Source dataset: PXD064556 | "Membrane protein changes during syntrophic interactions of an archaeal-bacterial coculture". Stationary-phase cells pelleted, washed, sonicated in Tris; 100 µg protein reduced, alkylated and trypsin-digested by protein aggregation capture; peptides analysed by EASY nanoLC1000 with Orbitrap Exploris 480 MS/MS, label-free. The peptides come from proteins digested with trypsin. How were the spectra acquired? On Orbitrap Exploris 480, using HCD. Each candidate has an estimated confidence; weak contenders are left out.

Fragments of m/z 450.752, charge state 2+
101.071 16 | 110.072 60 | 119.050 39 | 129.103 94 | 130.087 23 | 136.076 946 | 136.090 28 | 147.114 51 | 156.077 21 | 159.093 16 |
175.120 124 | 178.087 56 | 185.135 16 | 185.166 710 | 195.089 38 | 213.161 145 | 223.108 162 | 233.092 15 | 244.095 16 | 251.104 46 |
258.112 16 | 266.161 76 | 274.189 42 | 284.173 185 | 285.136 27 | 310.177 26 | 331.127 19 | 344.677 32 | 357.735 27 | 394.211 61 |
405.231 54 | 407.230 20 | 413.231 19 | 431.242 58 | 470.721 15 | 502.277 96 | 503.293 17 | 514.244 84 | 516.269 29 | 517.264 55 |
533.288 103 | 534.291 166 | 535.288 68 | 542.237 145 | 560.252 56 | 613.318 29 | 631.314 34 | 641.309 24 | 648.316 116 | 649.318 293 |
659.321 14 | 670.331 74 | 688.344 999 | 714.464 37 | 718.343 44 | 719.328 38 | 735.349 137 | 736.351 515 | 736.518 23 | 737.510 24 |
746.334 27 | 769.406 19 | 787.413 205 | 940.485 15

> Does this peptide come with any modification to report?
None to report.

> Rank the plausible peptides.
LVGEAFHK (very strong, 99%)

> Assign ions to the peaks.
  110.072 imm. H
  129.103 y1-18
  130.087 y1-17
  147.114 y1
  185.166 a2
  213.161 b2
  258.112 internal GEA
  266.161 y2-18
  284.173 y2
  285.136 internal FH
  344.677 y6^2+
  394.211 y7^2+
  413.231 y3-18
  431.242 y3
  502.277 y4
  613.318 y5-18
  670.331 y6-18
  688.344 y6
  769.406 y7-18
  787.413 y7
Likely co-fragmented peptide: YSDQMVR, charge 2, m/z 449.71; its peaks: y1 175.120, b2 251.104, y2 274.189, y3 405.231, y4 533.288, y5 648.316, y6 735.349